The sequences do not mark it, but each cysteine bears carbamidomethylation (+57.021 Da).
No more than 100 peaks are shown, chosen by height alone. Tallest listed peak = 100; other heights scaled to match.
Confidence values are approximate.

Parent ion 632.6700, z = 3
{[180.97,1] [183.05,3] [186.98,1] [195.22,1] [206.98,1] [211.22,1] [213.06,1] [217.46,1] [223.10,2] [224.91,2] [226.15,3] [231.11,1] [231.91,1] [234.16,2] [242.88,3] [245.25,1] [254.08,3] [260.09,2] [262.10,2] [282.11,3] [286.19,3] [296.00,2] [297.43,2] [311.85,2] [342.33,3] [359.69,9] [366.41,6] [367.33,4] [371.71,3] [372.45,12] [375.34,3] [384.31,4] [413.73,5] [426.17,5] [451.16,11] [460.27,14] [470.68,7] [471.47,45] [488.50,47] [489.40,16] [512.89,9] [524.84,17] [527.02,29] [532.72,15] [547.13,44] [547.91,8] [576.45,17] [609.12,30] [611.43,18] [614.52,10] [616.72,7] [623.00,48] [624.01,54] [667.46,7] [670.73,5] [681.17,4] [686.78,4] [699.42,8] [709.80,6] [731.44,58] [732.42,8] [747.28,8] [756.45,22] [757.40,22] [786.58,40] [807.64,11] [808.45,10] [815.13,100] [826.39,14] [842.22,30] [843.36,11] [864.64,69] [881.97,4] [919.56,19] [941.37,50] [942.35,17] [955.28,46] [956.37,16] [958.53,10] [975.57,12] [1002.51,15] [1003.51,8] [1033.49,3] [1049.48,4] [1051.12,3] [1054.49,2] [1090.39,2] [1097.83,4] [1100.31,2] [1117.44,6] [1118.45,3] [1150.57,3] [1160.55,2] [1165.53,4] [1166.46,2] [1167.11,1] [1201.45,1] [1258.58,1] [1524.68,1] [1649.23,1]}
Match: APVGPVTM(diox)GLPLPM(ox)DPKK (speculative, 35%)
Observed mass: 1894.988 Da
What each peak is: y8(2+) = 471.47 | y14(3+) = 524.84 | b11(2+) = 527.02 | y17(3+) = 609.12 | b13-H2O(2+) = 623.00 | y6 = 731.44 | y6 isotope = 732.42 | y14(2+) = 786.58 | y15(2+) = 815.13 | y7-H2O = 826.39 | b9 = 842.22 | b9 isotope = 843.36 | y16(2+) = 864.64 | y8 = 941.37 | y8 isotope = 942.35 | b10 = 955.28 | b10 isotope = 956.37 | y9 = 1054.49 | b12 = 1165.53 | b12 isotope = 1166.46 | b15 = 1524.68

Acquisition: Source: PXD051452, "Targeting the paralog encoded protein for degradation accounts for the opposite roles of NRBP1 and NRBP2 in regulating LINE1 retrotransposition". Sampled organism(s): Homo sapiens. The protein sample was treated with trypsin for digestion. Expect fragment mass errors of up to 0.5 m/z.